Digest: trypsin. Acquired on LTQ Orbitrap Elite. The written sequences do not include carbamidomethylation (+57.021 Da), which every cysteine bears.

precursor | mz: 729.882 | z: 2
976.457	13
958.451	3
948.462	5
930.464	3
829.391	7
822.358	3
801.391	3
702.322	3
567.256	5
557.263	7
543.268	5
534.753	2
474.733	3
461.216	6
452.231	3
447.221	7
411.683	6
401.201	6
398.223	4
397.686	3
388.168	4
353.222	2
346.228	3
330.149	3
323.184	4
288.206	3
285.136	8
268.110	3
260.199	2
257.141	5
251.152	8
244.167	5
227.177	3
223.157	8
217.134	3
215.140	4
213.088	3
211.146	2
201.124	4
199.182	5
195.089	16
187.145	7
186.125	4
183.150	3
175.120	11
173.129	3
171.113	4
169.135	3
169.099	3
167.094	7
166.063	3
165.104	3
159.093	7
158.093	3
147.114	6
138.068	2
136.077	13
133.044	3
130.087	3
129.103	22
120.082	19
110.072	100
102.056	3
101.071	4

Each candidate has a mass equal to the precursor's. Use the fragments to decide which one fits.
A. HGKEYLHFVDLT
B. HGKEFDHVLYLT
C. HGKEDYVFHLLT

C, i.e. HGKEDYVFHLLT.

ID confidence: high
Fragment ions: 195.089 (b2 +HG) | 323.184 (b3 +K) | 452.231 (b4 +E) | 567.256 (b5 +D) | 829.391 (b7 +YV) | 976.457 (b8 +F) | 557.263 (b9(2+) +H) | 102.056 (y1-H2O) | 215.140 (y2-H2O) | 958.451 (b8-H2O) | 167.094 (a2) | 801.391 (a7) | 948.462 (a8) | 186.125 (internal GK) | 199.182 (internal LL-CO) | 223.157 (internal HL-CO) | 227.177 (internal LL) | 251.152 (internal HL) | 257.141 (internal FH-CO) | 285.136 (internal FH) | 398.223 (internal FHL) | 110.072 (Imm-H) | 120.082 (Imm-F) | 136.077 (Imm-Y)